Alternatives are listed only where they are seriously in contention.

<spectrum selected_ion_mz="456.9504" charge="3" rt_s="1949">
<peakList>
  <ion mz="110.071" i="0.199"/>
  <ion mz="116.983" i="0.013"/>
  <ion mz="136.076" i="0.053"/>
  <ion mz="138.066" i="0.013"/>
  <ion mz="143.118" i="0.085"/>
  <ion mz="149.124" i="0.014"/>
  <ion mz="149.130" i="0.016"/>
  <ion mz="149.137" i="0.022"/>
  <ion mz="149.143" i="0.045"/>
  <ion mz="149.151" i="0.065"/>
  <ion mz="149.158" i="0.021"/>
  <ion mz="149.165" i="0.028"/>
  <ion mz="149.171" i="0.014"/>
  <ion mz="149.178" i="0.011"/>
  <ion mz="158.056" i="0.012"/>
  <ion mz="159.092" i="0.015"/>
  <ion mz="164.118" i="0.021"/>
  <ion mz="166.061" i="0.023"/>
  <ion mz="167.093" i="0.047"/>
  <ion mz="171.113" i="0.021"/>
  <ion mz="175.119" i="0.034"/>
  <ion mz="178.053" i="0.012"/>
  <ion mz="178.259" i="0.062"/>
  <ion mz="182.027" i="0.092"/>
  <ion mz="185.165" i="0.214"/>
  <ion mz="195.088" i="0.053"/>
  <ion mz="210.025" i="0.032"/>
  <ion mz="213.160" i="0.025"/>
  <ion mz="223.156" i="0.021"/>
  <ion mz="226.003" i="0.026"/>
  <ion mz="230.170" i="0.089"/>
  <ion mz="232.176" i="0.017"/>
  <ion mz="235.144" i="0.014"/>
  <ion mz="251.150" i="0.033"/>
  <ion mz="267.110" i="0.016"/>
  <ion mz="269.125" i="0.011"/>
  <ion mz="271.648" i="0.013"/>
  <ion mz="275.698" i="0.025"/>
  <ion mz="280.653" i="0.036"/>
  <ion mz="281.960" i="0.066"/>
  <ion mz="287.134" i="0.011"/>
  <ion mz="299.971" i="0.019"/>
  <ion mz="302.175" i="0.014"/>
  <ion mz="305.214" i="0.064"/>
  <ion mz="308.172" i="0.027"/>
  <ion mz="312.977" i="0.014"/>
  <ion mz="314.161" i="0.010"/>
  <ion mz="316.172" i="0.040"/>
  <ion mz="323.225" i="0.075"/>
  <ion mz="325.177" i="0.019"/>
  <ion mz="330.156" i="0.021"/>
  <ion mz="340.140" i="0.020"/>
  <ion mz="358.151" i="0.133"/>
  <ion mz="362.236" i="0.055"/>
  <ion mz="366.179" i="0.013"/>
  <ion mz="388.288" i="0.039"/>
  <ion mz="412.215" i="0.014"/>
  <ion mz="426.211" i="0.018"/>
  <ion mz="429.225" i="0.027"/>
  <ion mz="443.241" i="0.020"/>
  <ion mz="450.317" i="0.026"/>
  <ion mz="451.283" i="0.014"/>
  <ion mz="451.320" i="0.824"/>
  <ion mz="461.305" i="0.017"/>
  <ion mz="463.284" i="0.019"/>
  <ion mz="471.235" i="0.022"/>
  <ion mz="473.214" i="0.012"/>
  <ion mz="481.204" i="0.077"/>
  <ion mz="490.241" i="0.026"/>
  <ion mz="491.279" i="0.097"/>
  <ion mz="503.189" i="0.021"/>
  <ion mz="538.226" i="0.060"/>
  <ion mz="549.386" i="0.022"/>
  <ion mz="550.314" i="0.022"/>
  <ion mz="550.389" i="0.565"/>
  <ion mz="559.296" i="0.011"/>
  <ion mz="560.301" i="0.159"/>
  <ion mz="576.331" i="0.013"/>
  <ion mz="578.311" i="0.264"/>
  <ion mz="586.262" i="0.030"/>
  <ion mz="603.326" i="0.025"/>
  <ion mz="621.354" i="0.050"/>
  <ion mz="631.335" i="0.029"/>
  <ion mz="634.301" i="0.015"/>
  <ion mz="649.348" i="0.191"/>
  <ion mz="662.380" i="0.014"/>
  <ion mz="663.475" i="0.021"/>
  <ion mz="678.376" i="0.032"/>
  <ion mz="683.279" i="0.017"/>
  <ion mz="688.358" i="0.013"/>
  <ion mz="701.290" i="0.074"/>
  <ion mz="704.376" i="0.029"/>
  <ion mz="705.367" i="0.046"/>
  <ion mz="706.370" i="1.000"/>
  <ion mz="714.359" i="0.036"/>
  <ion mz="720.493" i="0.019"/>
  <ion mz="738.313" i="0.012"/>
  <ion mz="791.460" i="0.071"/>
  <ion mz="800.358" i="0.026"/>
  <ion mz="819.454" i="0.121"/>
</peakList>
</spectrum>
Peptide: [TMTpro]-GESAGIVK[TMTpro] 99%
Mods: a TMTpro tag on the N-terminus and a TMTpro tag on K8; Chemical formula: C48[13C]14H107N11[15N]4O18; Error: +1.8 ppm; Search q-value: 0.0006; Source protein: Inter alpha-trypsin inhibitor, heavy chain 4 (Itih4, A6X935); Protein positions: 112-119; Taxon: Mus musculus; Measured neutral mass: 1367.829 Da; Residues the ladder does not order: none
Peak labels: 143.118 is GI-CO internal | 171.113 is GI internal | 185.165 is IV-CO internal | 213.160 is IV internal | 275.698 is y2++ | 305.214 is tag ion | 362.236 is b1 | 451.320 is y1 | 463.284 is a2 | 491.279 is b2 | 550.314 is a3 | 550.389 is y2 | 560.301 is b3-H2O | 578.311 is b3 | 621.354 is a4 | 631.335 is b4-H2O | 649.348 is b4 | 663.475 is y3 | 678.376 is a5 | 688.358 is b5-H2O | 706.370 is b5 | 720.493 is y4 | 791.460 is a6 | 819.454 is b6

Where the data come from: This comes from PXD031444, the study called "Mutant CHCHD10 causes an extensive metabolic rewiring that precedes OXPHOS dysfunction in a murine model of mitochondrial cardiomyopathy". The sample was obtained from Mus musculus. The sample: material: heart. Proteolytic enzyme: trypsin. Acquisition: HCD on Orbitrap Fusion Lumos.